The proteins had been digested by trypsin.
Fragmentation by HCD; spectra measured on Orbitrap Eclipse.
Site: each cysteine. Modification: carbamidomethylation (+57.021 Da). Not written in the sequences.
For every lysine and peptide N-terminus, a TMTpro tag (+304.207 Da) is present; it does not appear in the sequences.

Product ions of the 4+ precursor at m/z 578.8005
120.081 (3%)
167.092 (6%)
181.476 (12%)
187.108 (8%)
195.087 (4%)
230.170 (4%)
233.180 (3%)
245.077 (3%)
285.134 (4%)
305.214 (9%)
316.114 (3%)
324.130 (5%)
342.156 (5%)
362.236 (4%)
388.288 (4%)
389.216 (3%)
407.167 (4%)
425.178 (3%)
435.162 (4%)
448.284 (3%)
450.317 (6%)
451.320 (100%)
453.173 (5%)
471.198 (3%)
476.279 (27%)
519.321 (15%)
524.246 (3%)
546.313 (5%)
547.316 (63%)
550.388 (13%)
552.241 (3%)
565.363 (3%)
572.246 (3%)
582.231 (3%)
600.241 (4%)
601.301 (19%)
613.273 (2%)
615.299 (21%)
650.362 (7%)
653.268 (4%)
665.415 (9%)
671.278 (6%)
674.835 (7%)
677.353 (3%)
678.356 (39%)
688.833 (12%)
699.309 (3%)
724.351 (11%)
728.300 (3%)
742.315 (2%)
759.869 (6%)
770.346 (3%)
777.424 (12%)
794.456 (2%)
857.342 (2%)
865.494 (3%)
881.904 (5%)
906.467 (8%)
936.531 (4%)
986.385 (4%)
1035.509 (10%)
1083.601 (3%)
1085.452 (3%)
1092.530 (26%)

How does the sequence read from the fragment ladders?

For the precursor at m/z 578.8005 in charge state 4+, the neutral mass is 2311.173 Da.

y series, C-terminal end first, starting from the mass of water plus a proton (19.018):
y1 451.320: +432.302 = K(+304.21)
y2 550.388: +99.068 = V
y3 665.415: +115.027 = D
y4 794.456: +129.041 = E
y5 865.494: +71.038 = A
y6 936.531: +71.037 = A
y7 1083.601: +147.070 = F
The gap from the last y ion to the whole peptide (MH+) is 1228.58, which corresponds to a gap, left open

From the N-terminus, the b series, with one proton (1.007) as its origin:
b1 362.236: +361.229 = G with the terminal +304.21
b2 476.279: +114.043 = N
b3 547.316: +71.037 = A
b4 678.356: +131.040 = M
b5 777.424: +99.068 = V
b6 906.467: +129.043 = E
b7 1035.509: +129.042 = E
b8 1092.530: +57.021 = G

From b 1092.530, y 1083.601 and the neutral mass: 137.06 = H

Matched to GNAMVEEGHFAAEDVK, 2311.176 Da calc.

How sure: confident, 99%
Annotated peaks: {"120.08": "F immonium", "167.09": "GH-CO internal", "195.09": "GH internal", "245.08": "ED internal", "285.13": "HF internal", "305.21": "intact tag", "316.11": "EEG internal", "324.13": "EGH internal", "342.16": "GHF internal", "362.24": "b1", "389.22": "y4-NH3 2+", "448.28": "a2", "451.32": "y1", "453.17": "EEGH internal", "471.20": "EGHF internal", "476.28": "b2", "519.32": "a3", "547.32": "b3", "550.39": "y2", "615.30": "b9 2+", "650.36": "a4", "665.42": "y3", "678.36": "b4", "688.83": "b10 2+", "724.35": "b11 2+", "759.87": "b12 2+", "777.42": "b5", "794.46": "y4", "865.49": "y5", "881.90": "b14 2+", "906.47": "b6", "936.53": "y6", "1035.51": "b7", "1083.60": "y7", "1092.53": "b8"}